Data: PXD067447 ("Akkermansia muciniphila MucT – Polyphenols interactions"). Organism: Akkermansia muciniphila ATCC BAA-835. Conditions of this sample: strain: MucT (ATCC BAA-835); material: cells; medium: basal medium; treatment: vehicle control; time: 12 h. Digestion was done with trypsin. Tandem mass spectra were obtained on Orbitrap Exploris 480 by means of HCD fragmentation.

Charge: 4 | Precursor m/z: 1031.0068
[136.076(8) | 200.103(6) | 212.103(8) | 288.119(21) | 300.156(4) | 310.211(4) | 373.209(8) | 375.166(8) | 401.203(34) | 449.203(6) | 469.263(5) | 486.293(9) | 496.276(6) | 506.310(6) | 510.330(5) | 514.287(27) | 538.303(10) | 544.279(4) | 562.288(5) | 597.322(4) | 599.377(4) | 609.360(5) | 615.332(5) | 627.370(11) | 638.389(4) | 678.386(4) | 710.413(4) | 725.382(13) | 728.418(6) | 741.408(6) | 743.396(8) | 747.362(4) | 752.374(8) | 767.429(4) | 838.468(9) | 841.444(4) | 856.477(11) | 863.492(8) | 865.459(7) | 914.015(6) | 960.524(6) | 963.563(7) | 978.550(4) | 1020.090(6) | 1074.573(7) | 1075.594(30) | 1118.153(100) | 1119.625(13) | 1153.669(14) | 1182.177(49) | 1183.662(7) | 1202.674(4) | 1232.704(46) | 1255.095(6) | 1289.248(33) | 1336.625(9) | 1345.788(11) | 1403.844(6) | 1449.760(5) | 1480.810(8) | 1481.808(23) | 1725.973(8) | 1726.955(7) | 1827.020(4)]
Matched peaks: 752.374 [y7], 865.459 [y8], 978.550 [y9], 1075.594 [y10], 538.303 [y10++], 1449.760 [y13], 725.382 [y13++], 200.103 [b2], 747.362 [b7], 1255.095 [b22++], 1336.625 [b23++], 544.279 [b5-NH3], 136.076 [imm. Y]
Putative peptide: AQTFLADPHDNYDPTHKTEDVIYPNYPLIC[Propionamide]AGFGVK (0.30) / none of these (0.70)